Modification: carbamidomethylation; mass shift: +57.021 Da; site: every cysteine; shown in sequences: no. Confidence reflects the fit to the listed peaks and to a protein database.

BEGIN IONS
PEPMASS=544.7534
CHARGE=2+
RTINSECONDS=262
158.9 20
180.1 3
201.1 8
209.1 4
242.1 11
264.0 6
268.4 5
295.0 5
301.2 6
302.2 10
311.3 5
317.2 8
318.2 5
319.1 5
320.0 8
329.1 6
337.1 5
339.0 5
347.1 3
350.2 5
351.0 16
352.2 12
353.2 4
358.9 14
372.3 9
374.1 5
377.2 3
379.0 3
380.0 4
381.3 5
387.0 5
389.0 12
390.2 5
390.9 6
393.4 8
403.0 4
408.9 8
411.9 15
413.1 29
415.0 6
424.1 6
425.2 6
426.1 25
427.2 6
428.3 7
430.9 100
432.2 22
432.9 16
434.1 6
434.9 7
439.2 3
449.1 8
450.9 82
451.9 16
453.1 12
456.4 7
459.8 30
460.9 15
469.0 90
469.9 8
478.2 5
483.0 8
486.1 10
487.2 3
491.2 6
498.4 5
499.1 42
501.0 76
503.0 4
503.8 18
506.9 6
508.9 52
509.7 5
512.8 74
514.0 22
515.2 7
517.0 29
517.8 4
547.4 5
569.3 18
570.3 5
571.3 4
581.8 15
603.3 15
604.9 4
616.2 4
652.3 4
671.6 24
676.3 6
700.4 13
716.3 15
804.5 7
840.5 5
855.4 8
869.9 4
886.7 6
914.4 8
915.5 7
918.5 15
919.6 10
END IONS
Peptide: AVAM(+15.99)MHQER
Posterior probability: 75%
Also possible: AVAMM(+15.99)HQER (prob. 25%)
Localization is not certain.
Source protein: Serpin B7 (SERPINB7, O75635)
Location: 204-212
Observed mass: 1087.492 Da
Explained peaks, taking the likeliest candidate:
242.1 b3
351.0 y5 2+
389.0 b4
432.2 y3
450.9 y7-H2O 2+
459.8 y7 2+
569.3 y4
570.3 y4 13C
700.4 y5
914.4 b8
918.5 y7
919.6 y7 13C

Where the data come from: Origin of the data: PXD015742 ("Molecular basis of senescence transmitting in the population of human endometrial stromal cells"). The sample originates from Homo sapiens. Conditions of this sample: strain: endometrial stromal cells from menstrual blood; material: conditioned medium (secretome); treatment: untreated (young control); medium: serum-free DMEM/F12, 16 h conditioning. Peptides were generated by digestion with trypsin. Data were collected on LTQ Orbitrap Velos. The fragment scans are low resolution (about ±0.5 m/z).